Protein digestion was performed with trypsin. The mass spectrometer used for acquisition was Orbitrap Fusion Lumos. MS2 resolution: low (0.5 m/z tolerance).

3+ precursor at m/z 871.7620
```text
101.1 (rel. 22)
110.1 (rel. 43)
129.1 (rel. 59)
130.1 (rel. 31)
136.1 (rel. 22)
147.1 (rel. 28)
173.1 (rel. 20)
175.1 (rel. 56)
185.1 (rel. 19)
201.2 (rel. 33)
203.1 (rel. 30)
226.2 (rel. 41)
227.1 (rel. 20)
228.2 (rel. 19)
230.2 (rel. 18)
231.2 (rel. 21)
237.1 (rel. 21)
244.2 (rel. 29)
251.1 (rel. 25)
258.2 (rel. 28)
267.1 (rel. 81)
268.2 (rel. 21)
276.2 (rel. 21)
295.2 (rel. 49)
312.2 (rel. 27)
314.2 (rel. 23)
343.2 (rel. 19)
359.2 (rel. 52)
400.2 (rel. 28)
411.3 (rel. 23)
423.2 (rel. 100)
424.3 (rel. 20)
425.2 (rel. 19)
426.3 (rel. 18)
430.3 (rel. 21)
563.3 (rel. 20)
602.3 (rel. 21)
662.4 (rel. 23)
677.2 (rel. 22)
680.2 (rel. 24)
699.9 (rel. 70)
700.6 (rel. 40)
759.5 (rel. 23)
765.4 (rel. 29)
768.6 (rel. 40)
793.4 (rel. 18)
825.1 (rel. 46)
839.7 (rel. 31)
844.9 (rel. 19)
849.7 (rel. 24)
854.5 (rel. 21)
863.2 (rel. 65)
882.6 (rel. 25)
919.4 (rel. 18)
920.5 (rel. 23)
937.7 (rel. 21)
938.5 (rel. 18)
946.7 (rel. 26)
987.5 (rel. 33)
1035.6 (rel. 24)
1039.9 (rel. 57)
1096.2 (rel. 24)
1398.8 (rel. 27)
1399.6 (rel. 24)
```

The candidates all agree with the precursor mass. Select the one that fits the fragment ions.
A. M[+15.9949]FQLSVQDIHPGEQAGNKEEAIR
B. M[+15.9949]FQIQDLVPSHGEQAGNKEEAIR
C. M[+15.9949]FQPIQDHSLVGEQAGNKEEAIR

A fits best. Matches (b and y ions) = 16 for A, 10 for B and 10 for C.

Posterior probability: 99%
Peak identities: 423.2 b3, 267.1 a2, 699.9 y13++, 1039.9 y19++, 175.1 y1, 359.2 y3, 295.2 b2, 825.1 y15++, 110.1 imm H, 768.6 y14++, 987.5 y9, 312.2 b5++, 1398.8 y13, 946.7 y17++, 882.6 y16++, 1096.2 y20++, 1399.6 y13 M+1, 849.7 b15++, 759.5 y14-H2O++, 430.3 y7++, 424.3 b3 M+1